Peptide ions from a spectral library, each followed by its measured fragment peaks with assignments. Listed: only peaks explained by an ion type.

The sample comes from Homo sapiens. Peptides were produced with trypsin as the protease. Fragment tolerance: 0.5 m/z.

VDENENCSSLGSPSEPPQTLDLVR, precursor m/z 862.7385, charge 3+
387.30(16) "y3"
502.38(13) "y4"
519.84(100) "y9^2"
598.44(7) "y5-NH3"
615.43(13) "y5"
618.48(9) "b12^2"
676.12(34) "y12^2"
716.40(28) "y6"
717.51(11) "y6 13C"
720.23(15) "y13^2"
804.96(9) "y15^2"
844.46(55) "y7"
845.44(34) "y7 13C"
941.54(30) "y8"
1038.60(65) "y9"
1042.90(13) "b20^2"
1130.49(9) "b11-H2O"
1148.49(7) "b11"
1157.32(10) "b22^2"
1197.72(7) "b23-H2O^2"
1206.79(25) "b23^2"
1548.62(26) "b15"
1549.70(11) "b15 13C"
Probability: 99%

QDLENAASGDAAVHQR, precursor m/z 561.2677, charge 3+
225.95(9) "b2-H2O"
243.98(9) "b2"
303.09(20) "y2"
340.04(15) "b3-NH3"
341.23(32) "y6^2"
357.23(6) "b3"
427.22(24) "y8^2"
440.19(47) "y3"
441.18(10) "y3 13C"
468.12(11) "b4-H2O"
469.11(13) "b4-NH3"
470.67(45) "y9^2"
480.32(14) "y14^3"
506.30(88) "y10^2"
539.22(29) "y4"
541.77(55) "y11^2"
555.35(9) "prec-H2O^3"
582.18(10) "b5-H2O"
590.19(13) "y12-NH3^2 or y12-H2O^2"
598.91(100) "y12^2"
610.25(21) "y5"
611.22(5) "y5 13C"
653.21(18) "b6-H2O"
654.24(53) "b6-NH3 or y13-H2O^2"
663.35(40) "y13^2"
681.34(22) "y6"
690.36(3) "b14^2"
720.01(51) "y14^2"
724.30(27) "b7-H2O"
777.38(7) "y15^2"
796.38(5) "y7"
811.30(7) "b8-H2O"
812.43(3) "b8-H2O 13C"
940.46(10) "y9"
941.39(5) "y9 13C"
1224.45(6) "b13-H2O"
Probability: 99%